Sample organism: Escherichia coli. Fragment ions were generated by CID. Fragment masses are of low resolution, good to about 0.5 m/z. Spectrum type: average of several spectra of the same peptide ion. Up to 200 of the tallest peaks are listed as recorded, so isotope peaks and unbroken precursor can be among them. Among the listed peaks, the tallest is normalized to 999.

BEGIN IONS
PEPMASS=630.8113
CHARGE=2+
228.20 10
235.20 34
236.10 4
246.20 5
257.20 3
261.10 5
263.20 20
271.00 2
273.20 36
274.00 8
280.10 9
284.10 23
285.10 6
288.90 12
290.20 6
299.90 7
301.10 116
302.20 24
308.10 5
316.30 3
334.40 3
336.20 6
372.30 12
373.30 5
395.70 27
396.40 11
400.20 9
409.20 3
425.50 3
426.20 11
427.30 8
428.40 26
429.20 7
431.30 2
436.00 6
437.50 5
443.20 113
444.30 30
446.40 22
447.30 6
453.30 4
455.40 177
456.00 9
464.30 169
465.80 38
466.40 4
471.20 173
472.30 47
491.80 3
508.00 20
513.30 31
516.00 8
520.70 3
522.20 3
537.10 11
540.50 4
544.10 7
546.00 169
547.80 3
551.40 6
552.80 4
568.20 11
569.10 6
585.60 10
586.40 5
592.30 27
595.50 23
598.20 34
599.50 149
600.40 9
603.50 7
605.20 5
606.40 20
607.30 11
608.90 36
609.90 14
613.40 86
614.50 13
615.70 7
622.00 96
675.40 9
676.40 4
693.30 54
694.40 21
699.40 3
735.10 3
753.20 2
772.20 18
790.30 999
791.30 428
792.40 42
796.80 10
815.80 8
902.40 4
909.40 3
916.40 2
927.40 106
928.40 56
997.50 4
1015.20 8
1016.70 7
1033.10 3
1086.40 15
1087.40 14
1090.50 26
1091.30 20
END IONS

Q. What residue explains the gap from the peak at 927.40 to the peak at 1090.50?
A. A gap of 163.10 fits tyrosine (Y), residue mass 163.06.

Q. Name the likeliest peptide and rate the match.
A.
1. AVYHPSC[Carbamidomethyl]SLAR [99%]

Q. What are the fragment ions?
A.
  395.70 y7^2
  443.20 a4
  446.40 y4
  447.30 y4 13C
  455.40 y8-18^2
  464.30 y8^2
  471.20 b4
  472.30 b4 13C
  546.00 y9^2
  595.50 y10^2
  606.40 y5
  622.00 p-18^2
  693.30 y6
  694.40 y6 13C
  790.30 y7
  791.30 y7 13C
  927.40 y8
  928.40 y8 13C
  1090.50 y9
  1091.30 y9 13C

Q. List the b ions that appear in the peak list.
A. b4.